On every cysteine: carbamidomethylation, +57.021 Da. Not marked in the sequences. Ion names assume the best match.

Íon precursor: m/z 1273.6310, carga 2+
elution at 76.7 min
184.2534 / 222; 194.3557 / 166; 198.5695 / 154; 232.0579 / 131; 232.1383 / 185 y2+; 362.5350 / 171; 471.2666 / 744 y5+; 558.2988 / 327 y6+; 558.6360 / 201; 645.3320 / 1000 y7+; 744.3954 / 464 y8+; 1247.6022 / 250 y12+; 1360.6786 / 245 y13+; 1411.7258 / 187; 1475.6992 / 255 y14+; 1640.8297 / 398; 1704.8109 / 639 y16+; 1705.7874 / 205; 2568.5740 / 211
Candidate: GQLGASNTITQDLENM[+15.9949]LVSSPAAGR [high, 90%]
Chemical formula: C104H176N32O40S | Mass error: +1.3 ppm | Backbone bonds with an ion: 9 of 24 | Protein match: Nephrocystin 3-like N-terminal domain-containing protein (ASPBRDRAFT_162737, A0A1L9U5M6) | Species: Aspergillus brasiliensis

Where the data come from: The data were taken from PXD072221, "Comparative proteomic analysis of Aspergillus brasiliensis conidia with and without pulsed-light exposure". The sample comes from Aspergillus brasiliensis CBS 101740. Experimental condition: strain: CBS 101740; material: conidia; treatment: untreated control; dose: 0 J/cm2. Enzymatic digestion was performed using trypsin. The measurements were made on Q Exactive HF.